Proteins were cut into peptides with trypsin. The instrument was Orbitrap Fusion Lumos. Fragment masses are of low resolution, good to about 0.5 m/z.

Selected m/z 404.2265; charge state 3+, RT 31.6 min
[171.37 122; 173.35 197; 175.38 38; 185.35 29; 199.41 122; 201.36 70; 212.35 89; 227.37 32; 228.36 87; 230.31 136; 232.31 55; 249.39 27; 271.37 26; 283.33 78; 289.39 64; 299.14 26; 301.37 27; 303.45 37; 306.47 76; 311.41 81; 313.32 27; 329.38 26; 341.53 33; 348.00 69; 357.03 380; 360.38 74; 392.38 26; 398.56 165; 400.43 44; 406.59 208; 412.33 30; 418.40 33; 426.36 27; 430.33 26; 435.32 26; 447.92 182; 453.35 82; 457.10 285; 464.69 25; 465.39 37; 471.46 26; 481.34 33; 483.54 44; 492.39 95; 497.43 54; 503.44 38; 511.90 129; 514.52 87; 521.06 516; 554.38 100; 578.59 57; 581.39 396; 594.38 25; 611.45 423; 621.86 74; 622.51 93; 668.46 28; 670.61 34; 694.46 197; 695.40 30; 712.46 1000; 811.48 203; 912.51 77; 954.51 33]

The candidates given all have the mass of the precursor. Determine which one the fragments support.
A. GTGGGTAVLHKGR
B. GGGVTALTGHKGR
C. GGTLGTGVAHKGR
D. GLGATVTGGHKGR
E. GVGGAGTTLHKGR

It's D: GLGATVTGGHKGR.

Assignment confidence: confident, 99%
Fragment ions: 232.31 (y2), 306.47 (y6^2+), 329.38 (b8^2+), 357.03 (y7^2+), 360.38 (y3), 398.56 (precursor-H2O^3+), 400.43 (b5), 406.59 (y8^2+), 426.36 (b10^2+), 447.92 (y9-H2O^2+), 457.10 (y9^2+), 492.39 (y10^2+), 497.43 (y4), 511.90 (y11-H2O^2+), 521.06 (y11^2+), 554.38 (y5), 594.38 (y6-NH3), 611.45 (y6), 694.46 (y7-H2O), 712.46 (y7), 811.48 (y8), 912.51 (y9)